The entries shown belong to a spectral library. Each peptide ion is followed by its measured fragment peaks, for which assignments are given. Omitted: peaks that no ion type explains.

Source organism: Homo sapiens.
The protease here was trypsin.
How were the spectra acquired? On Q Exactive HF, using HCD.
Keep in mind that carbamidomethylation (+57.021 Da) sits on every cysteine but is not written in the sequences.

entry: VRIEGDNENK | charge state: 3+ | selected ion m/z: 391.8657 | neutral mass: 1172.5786
ProductMz,height,ion
84.045,32,immonium E-H2O
84.081,48,immonium K-NH3
86.097,85,immonium L/I
87.056,40,immonium N
88.040,23,immonium D
102.055,42,immonium E
129.102,100,y1-H2O
130.086,14,y1-NH3
147.112,21,y1
239.150,67,b2-NH3
244.131,8,y2-NH3
256.176,56,b2
261.156,26,y2
341.265,10,a3
369.260,21,b3
372.186,13,y3-H2O
390.196,8,y3
399.232,7,int(RIE)
487.214,9,y4-NH3
498.303,20,b4
504.238,19,y4
537.319,6,b5-H2O
555.321,18,b5
652.340,8,b6-H2O
670.346,18,b6
Confidence: 0.99